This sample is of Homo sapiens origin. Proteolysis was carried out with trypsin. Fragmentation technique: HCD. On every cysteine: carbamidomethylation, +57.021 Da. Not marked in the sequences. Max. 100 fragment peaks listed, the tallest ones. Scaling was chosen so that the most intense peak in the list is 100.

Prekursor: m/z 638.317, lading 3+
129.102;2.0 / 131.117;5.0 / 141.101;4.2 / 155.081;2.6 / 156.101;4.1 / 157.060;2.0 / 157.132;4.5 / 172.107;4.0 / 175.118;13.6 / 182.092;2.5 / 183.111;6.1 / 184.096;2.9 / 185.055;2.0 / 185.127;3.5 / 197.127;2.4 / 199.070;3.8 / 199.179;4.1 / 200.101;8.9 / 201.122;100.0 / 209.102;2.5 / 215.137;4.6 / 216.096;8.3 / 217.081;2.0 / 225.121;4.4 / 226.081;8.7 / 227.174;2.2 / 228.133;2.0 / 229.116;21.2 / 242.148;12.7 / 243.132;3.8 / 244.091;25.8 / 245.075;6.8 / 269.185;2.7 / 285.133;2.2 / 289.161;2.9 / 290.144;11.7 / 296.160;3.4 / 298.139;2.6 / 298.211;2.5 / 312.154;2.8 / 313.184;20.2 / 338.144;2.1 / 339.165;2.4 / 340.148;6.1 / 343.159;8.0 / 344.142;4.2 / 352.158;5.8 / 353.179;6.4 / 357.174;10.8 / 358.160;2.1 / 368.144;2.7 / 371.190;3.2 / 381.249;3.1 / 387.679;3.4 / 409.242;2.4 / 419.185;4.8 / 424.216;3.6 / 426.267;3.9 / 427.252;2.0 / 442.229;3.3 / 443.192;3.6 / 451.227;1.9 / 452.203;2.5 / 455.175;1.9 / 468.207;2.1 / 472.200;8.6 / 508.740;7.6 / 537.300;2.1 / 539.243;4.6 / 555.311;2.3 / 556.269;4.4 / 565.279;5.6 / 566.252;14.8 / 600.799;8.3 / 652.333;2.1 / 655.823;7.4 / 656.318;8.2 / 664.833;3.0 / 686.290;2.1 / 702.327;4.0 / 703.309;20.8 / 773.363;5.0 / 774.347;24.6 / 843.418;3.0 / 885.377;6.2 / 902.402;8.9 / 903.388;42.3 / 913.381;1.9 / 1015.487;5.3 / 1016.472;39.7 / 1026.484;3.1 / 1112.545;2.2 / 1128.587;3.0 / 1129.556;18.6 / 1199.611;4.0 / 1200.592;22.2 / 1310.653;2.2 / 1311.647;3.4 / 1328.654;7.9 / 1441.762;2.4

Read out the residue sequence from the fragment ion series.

The precursor is at m/z 638.317, its charge is 3+, and its neutral mass is 1911.929 Da.

The y ions, taken from the C-terminus, build up from water plus a proton (19.018):
y1 175.118: +156.100 = R
y2 290.144: +115.026 = maybe D
y3 419.185: +129.041 = E
y4 566.252: +147.067 = F
y5 703.309: +137.057 = H
y6 774.347: +71.038 = A
y7 903.388: +129.041 = E
y8 1016.472: +113.084 = L/I
y9 1129.556: +113.084 = L/I
y10 1200.592: +71.036 = A
y11 1328.654: +128.062 = Q
Mass difference, last y ion to MH+: 584.28 = unidentified residues

We read the b series from the N-terminus, starting from a proton (1.007):
b2 229.116: +228.109 = possibly D + L/I, or E + V, or M + P
b3 343.159: +114.043 = N
b4 472.200: +129.041 = E

Across the two ladders, b 472.200 to the complement of y 1328.654: 113.09 = L/I

Putting the steps together: [228.109]NELQALLEAHFE[115.026]R. This is not a full sequence. Leu and Ile weigh the same, so both are written L.

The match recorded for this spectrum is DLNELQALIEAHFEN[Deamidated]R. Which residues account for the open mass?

- DL: calculated 228.111, observed 228.109
- N[Deamidated]: calculated 115.027, observed 115.026
Its calculated mass is 1911.933 Da, and the precursor gives 1911.929.

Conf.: firm
Assigned peaks: int AL-CO (157.132), int QA-CO (172.107), y1 (175.118), int AL (185.127), int LI-CO (199.179), int QA (200.101), a2 (201.122), int AH (209.102), int EL-CO (215.137), int NE-CO (216.096), int EN[Deamidated]-CO (217.081), int EL-H2O (225.121), int NE-H2O (226.081), int LI (227.174), int LN (228.133), b2 (229.116), int LQ (242.148), int EL (243.132), int NE (244.091), int EN[Deamidated] (245.075), int HF (285.133), y2 (290.144), int ALI (298.211), int LQA (313.184), int EAH (338.144), int LNE-H2O (339.165), b3 (343.159), y5 2+ (352.158), int ELQ-H2O (353.179), int LNE (357.174), int ELQ (371.190), y6 2+ (387.679), y3 (419.185), int LQAL (426.267), int ALIE (427.252), int ELQA (442.229), y7-H2O 2+ (443.192), int IEAH (451.227), b4-NH3 (455.175), b4 (472.200), y8 2+ (508.740), y9 2+ (565.279), y4 (566.252), y10 2+ (600.799), y11-H2O 2+ (655.823), y11-NH3 2+ (656.318), y11 2+ (664.833), y5-NH3 (686.290), y5 (703.309), y6 (774.347), y7-H2O (885.377), y7 (903.388), y8 (1016.472), y9 (1129.556), y10 (1200.592), y11 (1328.654)